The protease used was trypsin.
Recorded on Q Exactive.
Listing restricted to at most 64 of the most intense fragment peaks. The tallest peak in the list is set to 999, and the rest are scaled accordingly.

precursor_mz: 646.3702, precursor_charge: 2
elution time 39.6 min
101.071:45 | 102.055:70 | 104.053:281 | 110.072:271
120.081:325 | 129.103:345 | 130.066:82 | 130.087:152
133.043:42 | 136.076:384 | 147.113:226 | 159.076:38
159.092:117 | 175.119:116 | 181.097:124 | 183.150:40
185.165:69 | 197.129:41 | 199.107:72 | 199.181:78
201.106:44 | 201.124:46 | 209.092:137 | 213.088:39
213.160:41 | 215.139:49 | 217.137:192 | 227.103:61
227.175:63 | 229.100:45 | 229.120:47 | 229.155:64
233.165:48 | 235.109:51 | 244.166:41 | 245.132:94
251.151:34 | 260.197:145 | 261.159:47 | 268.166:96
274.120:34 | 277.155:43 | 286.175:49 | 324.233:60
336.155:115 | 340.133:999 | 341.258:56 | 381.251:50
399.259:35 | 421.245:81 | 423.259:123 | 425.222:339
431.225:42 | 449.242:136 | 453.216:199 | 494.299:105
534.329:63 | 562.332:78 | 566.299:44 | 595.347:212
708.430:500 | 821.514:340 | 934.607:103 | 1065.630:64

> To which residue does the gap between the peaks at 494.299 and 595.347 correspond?
That is a gap of 101.048, so it matches threonine (T) (residue mass 101.048).

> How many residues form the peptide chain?
Residue count: 11.

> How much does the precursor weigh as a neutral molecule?
Taking the proton mass 1.00728 off the m/z and then multiplying by 2 gives 1290.726 Da.

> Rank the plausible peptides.
EPMLILTAYLK
Confidence: 99%

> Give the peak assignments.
[(102.055, "a1"), (104.053, "imm M"), (129.103, "y1-18"), (130.087, "y1-17"), (136.076, "imm Y"), (147.113, "y1"), (197.129, "int LT-18"), (199.107, "a2"), (199.181, "int LI-28"), (201.106, "int PM-28"), (209.092, "b2-18"), (215.139, "int LT"), (217.137, "int ML-28"), (227.103, "b2"), (227.175, "int LI"), (229.100, "int PM"), (235.109, "int AY"), (245.132, "int ML"), (260.197, "y2"), (268.166, "int LTA-18"), (277.155, "int YL"), (286.175, "int LTA"), (336.155, "int TAY"), (340.133, "b3-18"), (399.259, "int ILTA"), (423.259, "y3"), (449.242, "int LTAY"), (453.216, "b4-18"), (494.299, "y4"), (566.299, "b5-18"), (595.347, "y5"), (708.430, "y6"), (821.514, "y7"), (934.607, "y8"), (1065.630, "y9")]

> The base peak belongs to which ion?
The ion observed at m/z 340.133 is b3-18. It represents the first 3 residues (EPM), charge 1+ after loss of water.